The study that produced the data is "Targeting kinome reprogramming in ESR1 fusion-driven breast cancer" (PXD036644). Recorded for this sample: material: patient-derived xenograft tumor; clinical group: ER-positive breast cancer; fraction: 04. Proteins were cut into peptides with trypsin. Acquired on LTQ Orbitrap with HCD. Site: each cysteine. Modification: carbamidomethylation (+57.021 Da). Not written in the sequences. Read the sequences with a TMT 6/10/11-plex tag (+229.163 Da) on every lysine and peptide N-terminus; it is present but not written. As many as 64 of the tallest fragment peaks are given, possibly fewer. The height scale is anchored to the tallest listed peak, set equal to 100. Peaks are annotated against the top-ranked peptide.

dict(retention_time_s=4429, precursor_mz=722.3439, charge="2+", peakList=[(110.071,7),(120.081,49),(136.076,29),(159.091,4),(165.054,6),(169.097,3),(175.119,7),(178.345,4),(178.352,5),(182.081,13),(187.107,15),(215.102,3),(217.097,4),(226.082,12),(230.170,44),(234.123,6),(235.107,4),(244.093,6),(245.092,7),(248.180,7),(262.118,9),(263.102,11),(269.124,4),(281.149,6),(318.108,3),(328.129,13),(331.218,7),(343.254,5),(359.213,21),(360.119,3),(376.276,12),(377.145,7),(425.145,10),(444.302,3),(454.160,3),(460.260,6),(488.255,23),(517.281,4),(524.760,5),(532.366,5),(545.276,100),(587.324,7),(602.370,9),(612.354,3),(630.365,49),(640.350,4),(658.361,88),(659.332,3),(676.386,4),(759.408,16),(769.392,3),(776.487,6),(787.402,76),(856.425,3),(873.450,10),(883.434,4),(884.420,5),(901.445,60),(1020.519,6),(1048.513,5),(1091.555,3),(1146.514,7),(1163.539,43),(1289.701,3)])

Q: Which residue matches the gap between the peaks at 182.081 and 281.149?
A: Gap: 99.068 | Match: valine (V) | Residue mass: 99.068

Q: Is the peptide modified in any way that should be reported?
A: No.

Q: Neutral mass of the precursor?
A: 1442.673 Da, found by subtracting 1.00728 from the m/z and multiplying the difference by 2.

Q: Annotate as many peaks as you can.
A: immonium F at 120.081, immonium Y at 136.076, y1 at 182.081, internal-DV-CO at 187.107, internal-DV at 215.102, internal-EN-H2O at 226.082, cleaved tag at 230.170, internal-NF-CO at 234.123, internal-FD-CO at 235.107, internal-EN at 244.093, internal-NF at 262.118, internal-FD at 263.102, y2 at 281.149, a1 at 331.218, b1 at 359.213, internal-NFD at 377.145, a2 at 460.260, b2 at 488.255, a3 at 517.281, b3 at 545.276, a4 at 630.365, b4-H2O at 640.350, b4 at 658.361, a5 at 759.408, b5-H2O at 769.392, b5 at 787.402, a6 at 873.450, b6-H2O at 883.434, b6-NH3 at 884.420, b6 at 901.445, a7 at 1020.519, b7 at 1048.513, b8-NH3 at 1146.514, b8 at 1163.539

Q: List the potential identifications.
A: EEGIENFDVY
Reliability: confident, 99%

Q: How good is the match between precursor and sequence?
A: From the calculated m/z, 722.3457, an error of -2.5 ppm follows.